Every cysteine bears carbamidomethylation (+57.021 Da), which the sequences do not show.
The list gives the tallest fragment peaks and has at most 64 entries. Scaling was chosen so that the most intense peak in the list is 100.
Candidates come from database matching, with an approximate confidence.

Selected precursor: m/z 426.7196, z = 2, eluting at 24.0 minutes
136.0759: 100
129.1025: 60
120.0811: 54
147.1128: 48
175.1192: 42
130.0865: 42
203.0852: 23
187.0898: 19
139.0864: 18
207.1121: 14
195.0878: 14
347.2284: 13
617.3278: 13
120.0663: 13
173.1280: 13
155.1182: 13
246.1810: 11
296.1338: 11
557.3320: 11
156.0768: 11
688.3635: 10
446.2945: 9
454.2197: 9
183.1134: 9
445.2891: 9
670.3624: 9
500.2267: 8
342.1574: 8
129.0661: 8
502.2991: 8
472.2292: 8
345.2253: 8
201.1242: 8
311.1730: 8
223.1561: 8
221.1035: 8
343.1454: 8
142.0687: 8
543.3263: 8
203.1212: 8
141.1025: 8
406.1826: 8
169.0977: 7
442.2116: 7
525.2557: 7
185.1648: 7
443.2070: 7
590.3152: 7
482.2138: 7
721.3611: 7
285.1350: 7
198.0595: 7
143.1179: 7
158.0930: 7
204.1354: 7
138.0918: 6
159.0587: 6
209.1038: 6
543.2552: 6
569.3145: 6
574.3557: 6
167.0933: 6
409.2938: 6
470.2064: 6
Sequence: M[Oxidation]MQVTVK (prob. 0.85); alternatively MM[Oxidation]QVTVK (prob. 0.15)
Positional isomers that this scan does not fully resolve.
Molecular formula: C35H65N9O11S2; Calculated mass: 851.4245 Da; Protein: DNA gyrase subunit B (gyrB, B4F0U8); Species: Proteus mirabilis; Neutral mass: 851.425 Da; Residues the ladder does not order: M1-M2
Interpreted peaks, taking the likeliest candidate: [(147.1128, "y1"), (246.1810, "y2"), (347.2284, "y3"), (446.2945, "y4"), (574.3557, "y5"), (129.1025, "y1-H2O"), (130.0865, "y1-NH3"), (557.3320, "y5-NH3"), (688.3635, "y6-NH3"), (343.1454, "b3-CH4SO"), (442.2116, "b4-CH4SO"), (543.2552, "b5-CH4SO")]

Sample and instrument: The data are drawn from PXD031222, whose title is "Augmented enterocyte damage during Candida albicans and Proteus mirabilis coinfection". The study's record names Candida albicans and Proteus mirabilis HI4320. Recorded for this sample: strain: HI4320; medium: KBM cell culture medium; treatment: none (unconditioned medium); time: 5 h. The proteins underwent trypsin digestion. The spectra were recorded on Q Exactive HF.